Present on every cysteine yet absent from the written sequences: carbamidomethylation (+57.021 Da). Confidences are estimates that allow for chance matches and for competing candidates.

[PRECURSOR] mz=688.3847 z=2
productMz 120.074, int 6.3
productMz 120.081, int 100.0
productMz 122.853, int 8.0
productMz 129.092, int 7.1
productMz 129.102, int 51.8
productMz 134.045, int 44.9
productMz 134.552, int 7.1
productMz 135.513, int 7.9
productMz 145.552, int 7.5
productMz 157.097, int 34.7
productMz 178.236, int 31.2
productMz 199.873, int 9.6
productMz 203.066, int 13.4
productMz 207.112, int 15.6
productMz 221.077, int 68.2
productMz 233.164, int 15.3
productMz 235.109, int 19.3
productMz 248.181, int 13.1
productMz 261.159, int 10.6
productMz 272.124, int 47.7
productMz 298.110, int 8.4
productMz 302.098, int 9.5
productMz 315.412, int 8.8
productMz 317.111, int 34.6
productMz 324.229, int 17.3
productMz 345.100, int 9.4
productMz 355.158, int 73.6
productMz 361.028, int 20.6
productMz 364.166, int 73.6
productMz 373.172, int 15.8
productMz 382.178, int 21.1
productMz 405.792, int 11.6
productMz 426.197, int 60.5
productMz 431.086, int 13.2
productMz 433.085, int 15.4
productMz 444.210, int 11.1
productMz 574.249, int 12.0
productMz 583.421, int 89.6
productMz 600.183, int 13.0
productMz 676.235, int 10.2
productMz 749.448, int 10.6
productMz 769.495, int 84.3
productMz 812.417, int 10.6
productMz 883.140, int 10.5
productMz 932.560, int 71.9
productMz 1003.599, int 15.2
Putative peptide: (+43.01)-LDTAYWPLLLK
Conf.: 90%
Mods: carbamylation on the N-terminus
Chemical formula: C67H102N14O17
Calculated monoisotopic mass: 1374.7547 Da
Precursor error: +0.1 ppm
Bond coverage: 6 of 10
Neutral mass: 1374.755 Da
Order not fixed by the main ion series: P7-K11
Identified fragments:
  129.10 a1
  157.10 b1
  207.11 internal AY-CO
  235.11 internal AY
  272.12 b2
  324.23 internal PLL
  355.16 b3-H2O
  373.17 b3
  426.20 b4-H2O
  444.21 b4
  583.42 y5
  769.50 y6
  932.56 y7
  1003.60 y8

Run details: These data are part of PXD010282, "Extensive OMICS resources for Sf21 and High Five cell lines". The study covers Spodoptera frugiperda and Trichoplusia ni. Recorded for this sample: strain: High Five; material: cells; extract: tryptic peptides, high pH reversed-phase prefractionated; method: MaxQuant Andromeda peak list, HCD FTMS. For digestion, trypsin was used. Peaks come from MaxQuant's processed lists, in which most multiply charged fragments are given as 1+.